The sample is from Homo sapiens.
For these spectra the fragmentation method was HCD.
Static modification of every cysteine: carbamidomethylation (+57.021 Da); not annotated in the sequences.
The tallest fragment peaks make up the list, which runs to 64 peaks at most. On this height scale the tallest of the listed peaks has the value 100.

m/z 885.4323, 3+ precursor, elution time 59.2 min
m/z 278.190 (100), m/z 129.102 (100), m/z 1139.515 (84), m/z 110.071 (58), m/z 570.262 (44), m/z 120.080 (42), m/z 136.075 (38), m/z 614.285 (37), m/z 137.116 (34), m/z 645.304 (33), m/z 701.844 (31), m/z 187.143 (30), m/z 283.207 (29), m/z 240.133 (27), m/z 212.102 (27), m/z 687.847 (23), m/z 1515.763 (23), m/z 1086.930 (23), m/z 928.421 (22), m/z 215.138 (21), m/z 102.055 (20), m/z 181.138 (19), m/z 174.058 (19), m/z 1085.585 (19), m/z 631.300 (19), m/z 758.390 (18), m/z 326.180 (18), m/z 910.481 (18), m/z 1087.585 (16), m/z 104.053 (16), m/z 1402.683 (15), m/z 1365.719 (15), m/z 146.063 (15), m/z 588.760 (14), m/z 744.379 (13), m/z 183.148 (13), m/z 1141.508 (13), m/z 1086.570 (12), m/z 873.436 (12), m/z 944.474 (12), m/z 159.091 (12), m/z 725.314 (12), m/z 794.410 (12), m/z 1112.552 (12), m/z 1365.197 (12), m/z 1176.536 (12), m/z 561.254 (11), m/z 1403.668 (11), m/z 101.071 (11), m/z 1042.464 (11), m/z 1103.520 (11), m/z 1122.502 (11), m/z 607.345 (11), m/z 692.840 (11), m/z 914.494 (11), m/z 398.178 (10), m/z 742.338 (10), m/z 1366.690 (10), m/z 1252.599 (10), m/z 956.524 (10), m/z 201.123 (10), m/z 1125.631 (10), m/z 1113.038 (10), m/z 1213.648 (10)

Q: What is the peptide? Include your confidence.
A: (+42.01)-MEKEETTRELLLPNWQGSGSHGL (prob. 99%)

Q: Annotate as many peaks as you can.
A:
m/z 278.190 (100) [n/a], m/z 129.102 (100) [n/a], m/z 1139.515 (84) [y11], m/z 110.071 (58) [immonium H], m/z 570.262 (44) [y11 2+], m/z 120.080 (42) [n/a], m/z 136.075 (38) [n/a], m/z 614.285 (37) [y7], m/z 137.116 (34) [n/a], m/z 645.304 (33) [b10 2+], m/z 701.844 (31) [b11 2+], m/z 187.143 (30) [n/a], m/z 283.207 (29) [n/a], m/z 240.133 (27) [n/a], m/z 212.102 (27) [internal PN], m/z 687.847 (23) [n/a], m/z 1515.763 (23) [b12], m/z 1086.930 (23) [n/a], m/z 928.421 (22) [y9], m/z 215.138 (21) [n/a], m/z 102.055 (20) [immonium E], m/z 181.138 (19) [n/a], m/z 174.058 (19) [b1], m/z 1085.585 (19) [n/a], m/z 631.300 (19) [n/a], m/z 758.390 (18) [b12 2+], m/z 326.180 (18) [y3], m/z 910.481 (18) [n/a], m/z 1087.585 (16) [n/a], m/z 104.053 (16) [immonium M], m/z 1402.683 (15) [b11], m/z 1365.719 (15) [n/a], m/z 146.063 (15) [a1], m/z 588.760 (14) [b9 2+], m/z 744.379 (13) [n/a], m/z 183.148 (13) [n/a], m/z 1141.508 (13) [n/a], m/z 1086.570 (12) [n/a], m/z 873.436 (12) [n/a], m/z 944.474 (12) [n/a], m/z 159.091 (12) [immonium W], m/z 725.314 (12) [y8-NH3], m/z 794.410 (12) [n/a], m/z 1112.552 (12) [y20 2+], m/z 1365.197 (12) [n/a], m/z 1176.536 (12) [n/a], m/z 561.254 (11) [y11-H2O 2+], m/z 1403.668 (11) [n/a], m/z 101.071 (11) [immonium Q], m/z 1042.464 (11) [y10], m/z 1103.520 (11) [n/a], m/z 1122.502 (11) [n/a], m/z 607.345 (11) [n/a], m/z 692.840 (11) [b11-H2O 2+], m/z 914.494 (11) [n/a], m/z 398.178 (10) [internal PNW], m/z 742.338 (10) [y8], m/z 1366.690 (10) [n/a], m/z 1252.599 (10) [y12], m/z 956.524 (10) [n/a], m/z 201.123 (10) [n/a], m/z 1125.631 (10) [n/a], m/z 1113.038 (10) [n/a], m/z 1213.648 (10) [n/a]